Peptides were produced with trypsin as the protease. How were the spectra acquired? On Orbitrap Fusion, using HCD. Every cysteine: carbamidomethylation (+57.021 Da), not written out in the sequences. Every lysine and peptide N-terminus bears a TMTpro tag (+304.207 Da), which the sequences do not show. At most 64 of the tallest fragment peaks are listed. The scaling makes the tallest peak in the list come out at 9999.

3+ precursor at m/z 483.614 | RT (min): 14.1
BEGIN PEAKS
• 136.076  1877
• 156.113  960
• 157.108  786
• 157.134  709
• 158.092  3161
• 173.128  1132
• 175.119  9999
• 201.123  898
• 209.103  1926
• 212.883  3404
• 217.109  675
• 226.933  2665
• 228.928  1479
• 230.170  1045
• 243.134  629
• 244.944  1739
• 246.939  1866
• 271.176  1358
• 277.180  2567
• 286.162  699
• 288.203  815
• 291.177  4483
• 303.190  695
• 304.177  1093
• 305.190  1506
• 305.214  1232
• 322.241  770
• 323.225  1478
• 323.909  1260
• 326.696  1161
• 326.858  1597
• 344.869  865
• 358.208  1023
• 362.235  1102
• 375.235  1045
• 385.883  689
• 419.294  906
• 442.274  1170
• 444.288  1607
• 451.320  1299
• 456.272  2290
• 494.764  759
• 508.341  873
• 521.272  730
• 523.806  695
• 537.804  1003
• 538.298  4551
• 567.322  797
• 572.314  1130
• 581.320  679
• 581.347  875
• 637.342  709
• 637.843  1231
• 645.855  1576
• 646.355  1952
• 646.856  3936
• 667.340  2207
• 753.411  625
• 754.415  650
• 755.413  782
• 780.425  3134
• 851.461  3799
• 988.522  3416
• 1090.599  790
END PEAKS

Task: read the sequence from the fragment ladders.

Precursor neutral mass is 1447.820 Da (m/z 483.614, charge state 3+).

Starting from water plus a proton (19.018), the y series reads from the C-terminus:
y1 175.119: +156.101 = R
y2 288.203: +113.084 = L/I
y3 375.235: +87.032 = S
y4 538.298: +163.063 = Y
y5 667.340: +129.042 = E
y6 780.425: +113.085 = L/I
y7 851.461: +71.036 = A
y8 988.522: +137.061 = H
Taking the last y ion from MH+ leaves 460.31 = R with the terminal +304.21

Peptide matched to the spectrum: RHALEYSLR, computed mass 1447.822 Da. The masses do not tell L from I, so that choice is not read from the ladders.

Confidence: firm, 99%
Assignments:
| m/z | ion |
|---|---|
| 175.119 | y1 |
| 538.298 | y4 |
| 291.177 | b2-NH3^2 |
| 851.461 | y7 |
| 988.522 | y8 |
| 158.092 | y1-NH3 |
| 780.425 | y6 |
| 456.272 | b5^2 |
| 667.340 | y5 |
| 209.103 | HA internal |
| 136.076 | imm. Y |
| 271.176 | y2-NH3 |
| 305.214 | cleaved tag |
| 326.696 | b3-NH3^2 |
| 173.128 | SL-CO internal |
| 572.314 | b7-H2O^2 |
| 375.235 | y3 |
| 358.208 | y3-NH3 |
| 537.804 | b6^2 |
| 201.123 | SL internal |
| 581.347 | b2-NH3 |
| 288.203 | y2 |
| 157.108 | y1-H2O |
| 494.764 | y8^2 |
| 521.272 | y4-NH3 |
| 581.320 | b7^2 |
| 243.134 | LE internal |